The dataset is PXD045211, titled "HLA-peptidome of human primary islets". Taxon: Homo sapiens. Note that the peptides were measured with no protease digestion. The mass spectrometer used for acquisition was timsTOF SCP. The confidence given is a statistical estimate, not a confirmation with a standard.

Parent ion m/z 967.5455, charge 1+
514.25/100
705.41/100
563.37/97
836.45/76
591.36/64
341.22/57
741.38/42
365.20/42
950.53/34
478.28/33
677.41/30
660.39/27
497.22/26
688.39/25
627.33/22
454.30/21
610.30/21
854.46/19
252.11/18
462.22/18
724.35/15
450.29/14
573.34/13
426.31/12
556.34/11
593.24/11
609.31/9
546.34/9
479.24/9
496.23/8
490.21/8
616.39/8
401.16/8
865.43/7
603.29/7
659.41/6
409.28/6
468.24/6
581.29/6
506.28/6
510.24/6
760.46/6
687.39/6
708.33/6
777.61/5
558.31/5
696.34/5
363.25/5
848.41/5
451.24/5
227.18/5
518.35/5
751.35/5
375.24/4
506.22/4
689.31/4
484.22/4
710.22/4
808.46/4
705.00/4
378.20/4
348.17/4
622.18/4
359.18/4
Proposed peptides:
* LLNLHNMI: very strong
Formula: C43H74N12O11S; Calculated monoisotopic mass: 966.5321 Da; Precursor mass error: +6.4 ppm; Intensity explained: 74%; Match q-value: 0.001; Protein match: Amino acid transporter heavy chain SLC3A1 (SLC3A1, Q07837); Protein's organism: Homo sapiens; Measured neutral mass: 966.538 Da
Labelled peaks: y4 at 514.25; y5 at 627.33; y6 at 741.38; y7 at 854.46; b2 at 227.18; b3 at 341.22; b4 at 454.30; b5 at 591.36; b6 at 705.41; b7 at 836.45; y3-H2O at 359.18; y4-H2O at 496.23; y4-NH3 at 497.22; y5-NH3 at 610.30; y6-NH3 at 724.35; a4 at 426.31; a5 at 563.37; a6 at 677.41; a7 at 808.46; parent-NH3 at 950.53; internal-HN at 252.11; internal-NLH at 365.20; internal-LNLH at 478.28; internal-NLHN at 479.24